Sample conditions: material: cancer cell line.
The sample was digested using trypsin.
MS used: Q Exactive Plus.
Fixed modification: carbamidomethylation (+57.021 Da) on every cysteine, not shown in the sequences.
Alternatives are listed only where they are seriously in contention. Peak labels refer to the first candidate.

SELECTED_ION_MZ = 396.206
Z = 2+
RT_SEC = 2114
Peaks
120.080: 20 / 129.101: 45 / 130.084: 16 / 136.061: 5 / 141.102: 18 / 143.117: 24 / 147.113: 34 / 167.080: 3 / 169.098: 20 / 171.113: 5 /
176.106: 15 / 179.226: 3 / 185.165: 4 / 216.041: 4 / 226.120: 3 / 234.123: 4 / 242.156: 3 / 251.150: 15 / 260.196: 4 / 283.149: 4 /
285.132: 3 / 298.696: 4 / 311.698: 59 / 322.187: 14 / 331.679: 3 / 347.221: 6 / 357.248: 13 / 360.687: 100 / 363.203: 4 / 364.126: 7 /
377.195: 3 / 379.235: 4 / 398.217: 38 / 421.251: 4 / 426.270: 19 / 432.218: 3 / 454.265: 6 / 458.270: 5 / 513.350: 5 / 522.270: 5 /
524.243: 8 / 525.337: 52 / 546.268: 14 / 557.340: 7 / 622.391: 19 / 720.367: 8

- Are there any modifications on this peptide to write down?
  Yes. Modification list: phosphorylation on S4.

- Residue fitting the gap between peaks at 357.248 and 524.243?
  The residue matching the gap of 166.995 is serine (S) with phosphorylation, residue mass 166.998.

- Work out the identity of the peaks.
  y1 = 147.11 | y2 = 260.20 | y3 = 357.25 | y4 = 524.24 | y6 = 720.37 | y6++ = 360.69 | b2 = 169.10 | y1-H2O = 129.10 | y1-NH3 = 130.08 | y4-H3PO4 = 426.27 | y5-H3PO4 = 525.34 | y6-H3PO4 = 622.39 | y6-H3PO4++ = 311.70 | a2 = 141.10 | precursor-H3PO4++ = 347.22 | PVS(ph) internal = 364.13

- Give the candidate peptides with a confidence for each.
  APVS(ph)PLK
Certainty: 0.99
Alternative assignments: n/a

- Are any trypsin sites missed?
  None were missed.

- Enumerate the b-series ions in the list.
  b2.